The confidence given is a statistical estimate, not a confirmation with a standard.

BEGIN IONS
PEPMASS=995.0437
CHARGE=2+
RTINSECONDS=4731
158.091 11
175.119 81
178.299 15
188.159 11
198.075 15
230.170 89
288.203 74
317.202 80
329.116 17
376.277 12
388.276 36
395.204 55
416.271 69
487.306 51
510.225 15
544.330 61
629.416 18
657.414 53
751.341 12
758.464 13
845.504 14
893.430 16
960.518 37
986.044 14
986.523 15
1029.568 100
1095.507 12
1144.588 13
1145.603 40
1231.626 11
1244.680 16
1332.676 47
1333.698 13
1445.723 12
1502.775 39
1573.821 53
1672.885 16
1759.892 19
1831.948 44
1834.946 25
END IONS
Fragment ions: 175.119 y1, 288.203 y2, 1029.568 y9, 1144.588 y10, 1231.626 y11, 1332.676 y12, 1502.775 y14, 1573.821 y15, 1672.885 y16, 317.202 b1, 416.271 b2, 487.306 b3, 544.330 b4, 657.414 b5, 758.464 b6, 845.504 b7, 960.518 b8, 1145.603 b10, 1244.680 b11, 158.091 y1-NH3, 388.276 a2, 629.416 a5, 986.044 parent-H2O(2+), 986.523 parent-NH3(2+), 230.170 cleaved tag
Rank 1: (+229.16)-SVAGITSDANVLTNELR 99%
Mods: a TMT 6/10/11-plex tag on the N-terminus
Elemental formula: C81[13C]4H146N23[15N]O30
Theoretical neutral mass: 1988.0741 Da
Precursor mass error: -0.6 ppm
Matched intensity: 78%
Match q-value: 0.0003

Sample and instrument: The study covers Homo sapiens and Mus musculus. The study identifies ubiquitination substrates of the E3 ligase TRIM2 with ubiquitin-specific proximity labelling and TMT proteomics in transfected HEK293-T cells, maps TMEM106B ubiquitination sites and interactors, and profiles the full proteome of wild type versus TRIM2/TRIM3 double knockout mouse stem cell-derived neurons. Conditions of this sample: method: TMT isobaric labelling, high pH reversed-phase fractionation, nanoLC-MS/MS DDA; fraction: fraction 10. Digestion was done with trypsin. MS/MS fragmentation: HCD.